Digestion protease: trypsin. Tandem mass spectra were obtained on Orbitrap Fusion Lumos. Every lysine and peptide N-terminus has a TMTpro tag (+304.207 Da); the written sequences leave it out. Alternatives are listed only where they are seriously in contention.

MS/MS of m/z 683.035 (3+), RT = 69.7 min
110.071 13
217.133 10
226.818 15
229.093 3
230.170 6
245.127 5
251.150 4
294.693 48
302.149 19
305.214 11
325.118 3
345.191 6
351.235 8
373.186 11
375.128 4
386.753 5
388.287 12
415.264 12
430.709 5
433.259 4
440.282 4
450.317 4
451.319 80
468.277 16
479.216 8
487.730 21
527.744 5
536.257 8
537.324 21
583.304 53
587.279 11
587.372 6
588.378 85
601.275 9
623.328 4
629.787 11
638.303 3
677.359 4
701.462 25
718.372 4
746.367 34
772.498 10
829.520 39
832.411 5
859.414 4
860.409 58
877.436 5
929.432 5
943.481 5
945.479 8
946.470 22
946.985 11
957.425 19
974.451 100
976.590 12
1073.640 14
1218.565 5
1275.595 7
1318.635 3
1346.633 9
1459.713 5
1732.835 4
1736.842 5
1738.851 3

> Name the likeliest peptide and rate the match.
{"YDYNNPFGALHK": "99%"}

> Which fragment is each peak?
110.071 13 immonium H
217.133 10 internal PF-28
226.818 15 none
229.093 3 internal NN
230.170 6 none
245.127 5 internal PF
251.150 4 internal LH
294.693 48 y2^2
302.149 19 internal PFG
305.214 11 cleaved tag
325.118 3 none
345.191 6 none
351.235 8 y3^2
373.186 11 internal PFGA
375.128 4 none
386.753 5 y4^2
388.287 12 none
415.264 12 y5^2
430.709 5 none
433.259 4 none
440.282 4 a1
450.317 4 none
451.319 80 y1
468.277 16 b1
479.216 8 none
487.730 21 none
527.744 5 none
536.257 8 none
537.324 21 y7^2
583.304 53 b2
587.279 11 none
587.372 6 none
588.378 85 y2
601.275 9 none
623.328 4 internal PFGALH
629.787 11 none
638.303 3 none
677.359 4 precursor-17^3
701.462 25 y3
718.372 4 a3
746.367 34 b3
772.498 10 y4
829.520 39 y5
832.411 5 a4
859.414 4 none
860.409 58 b4
877.436 5 none
929.432 5 none
943.481 5 none
945.479 8 none
946.470 22 none
946.985 11 none
957.425 19 b5-17
974.451 100 b5
976.590 12 y6
1073.640 14 y7
1218.565 5 b7
1275.595 7 b8
1318.635 3 a9
1346.633 9 b9
1459.713 5 b10
1732.835 4 none
1736.842 5 none
1738.851 3 none

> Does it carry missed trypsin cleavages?
None.